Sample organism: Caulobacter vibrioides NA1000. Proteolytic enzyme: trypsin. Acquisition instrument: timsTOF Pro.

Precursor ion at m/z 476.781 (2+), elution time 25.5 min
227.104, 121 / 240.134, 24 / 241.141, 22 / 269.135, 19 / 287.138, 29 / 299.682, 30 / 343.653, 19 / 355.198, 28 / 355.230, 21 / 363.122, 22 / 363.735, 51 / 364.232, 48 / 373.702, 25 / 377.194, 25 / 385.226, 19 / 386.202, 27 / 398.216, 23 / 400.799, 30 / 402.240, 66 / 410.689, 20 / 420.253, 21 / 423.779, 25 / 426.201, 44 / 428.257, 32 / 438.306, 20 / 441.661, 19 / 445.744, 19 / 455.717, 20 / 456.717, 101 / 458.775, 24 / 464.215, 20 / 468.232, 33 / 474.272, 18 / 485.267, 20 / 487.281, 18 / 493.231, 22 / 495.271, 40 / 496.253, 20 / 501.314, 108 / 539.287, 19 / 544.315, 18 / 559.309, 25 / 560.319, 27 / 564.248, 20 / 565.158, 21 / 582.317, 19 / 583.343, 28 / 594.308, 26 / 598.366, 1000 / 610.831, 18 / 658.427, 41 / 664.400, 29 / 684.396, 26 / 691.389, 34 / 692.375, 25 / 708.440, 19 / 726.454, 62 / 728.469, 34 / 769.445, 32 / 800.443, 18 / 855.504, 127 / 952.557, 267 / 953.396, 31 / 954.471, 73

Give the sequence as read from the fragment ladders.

Taking the precursor at m/z 476.781 with its charge of 2+, we get a neutral mass of 951.547 Da.

The y ladder begins at 19.018 (water plus a proton) and is read from the C-terminus:
y? 402.240: +383.222 = a stretch that the mass alone does not identify
y? 501.314: +99.074 = V
y? 598.366: +97.052 = P
y? 726.454: +128.088 = K
y? 855.504: +129.050 = E
Last y ion to whole peptide (MH+): 97.05 = P

b ions read from the N-terminal end; the starting point is a proton (1.007):
b2 227.104: +226.097 = a mass that would fit E + P
b3 355.198: +128.094 = K
b? 664.400: +309.202 = a stretch that the mass alone does not identify
Difference between MH+ less water and the last b ion: 270.14 = a mass that would fit N + R

Joining the ladders at b 664.400 and y 402.240: 113.08 = L/I

From these steps alone: PEKPVL[270.14 Da]. Read L as L or I.

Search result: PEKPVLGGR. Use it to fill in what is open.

270.14 = GGR (calculated 270.144)
The whole peptide comes to 951.550 Da, against 951.547 measured.

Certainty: confident
Interpreted peaks: 227.104 b2, 299.682 y6^2, 355.198 b3, 363.735 y7^2, 385.226 y4-NH3, 402.240 y4, 428.257 y8^2, 438.306 internal KPVL, 501.314 y5, 598.366 y6, 664.400 b6, 726.454 y7, 855.504 y8, 952.557 p